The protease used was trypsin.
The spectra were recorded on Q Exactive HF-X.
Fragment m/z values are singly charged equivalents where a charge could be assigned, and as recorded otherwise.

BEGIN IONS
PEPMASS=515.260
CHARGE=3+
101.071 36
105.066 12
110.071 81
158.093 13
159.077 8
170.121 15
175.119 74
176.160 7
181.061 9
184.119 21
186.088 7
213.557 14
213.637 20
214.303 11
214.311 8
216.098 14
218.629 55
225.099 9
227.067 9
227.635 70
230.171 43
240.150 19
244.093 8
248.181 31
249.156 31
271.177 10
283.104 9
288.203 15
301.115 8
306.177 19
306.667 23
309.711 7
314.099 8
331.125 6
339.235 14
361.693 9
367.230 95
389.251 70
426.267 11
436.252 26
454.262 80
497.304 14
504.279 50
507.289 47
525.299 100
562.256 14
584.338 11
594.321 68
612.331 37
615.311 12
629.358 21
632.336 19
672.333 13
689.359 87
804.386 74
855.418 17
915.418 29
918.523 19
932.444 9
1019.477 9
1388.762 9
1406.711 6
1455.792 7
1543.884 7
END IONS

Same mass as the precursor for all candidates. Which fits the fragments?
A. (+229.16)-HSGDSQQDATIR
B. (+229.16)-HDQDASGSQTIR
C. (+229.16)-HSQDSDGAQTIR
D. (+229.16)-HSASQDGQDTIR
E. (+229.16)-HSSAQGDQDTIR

Choice D ((+229.16)-HSASQDGQDTIR). Per candidate, the matched b and y ions number 7 for A, 5 for B, 7 for C, 17 for D and 13 for E.

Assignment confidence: 0.99
Peak assignments: imm. Q = 101.071, imm. H = 110.071, y1-NH3+ = 158.093, internal SA = 159.077, y1+ = 175.119, b1++ = 184.119, internal GQ = 186.088, internal SQ = 216.098, b2-H2O++ = 218.629, b2++ = 227.635, whole tag = 230.171, internal QD = 244.093, y2-NH3+ = 271.177, y2+ = 288.203, internal QDG = 301.115, b4++ = 306.667, internal SQD = 331.125, a1+ = 339.235, b5-H2O++ = 361.693, b1+ = 367.230, y3+ = 389.251, a2+ = 426.267, b2-H2O+ = 436.252, b2+ = 454.262, a3+ = 497.304, y4+ = 504.279, b3-H2O+ = 507.289, b3+ = 525.299, a4+ = 584.338, b4-H2O+ = 594.321, b4+ = 612.331, y5-NH3+ = 615.311, y5+ = 632.336, y6-NH3+ = 672.333, y6+ = 689.359, y7+ = 804.386, b6+ = 855.418, y8-NH3+ = 915.418, y8+ = 932.444, y9+ = 1019.477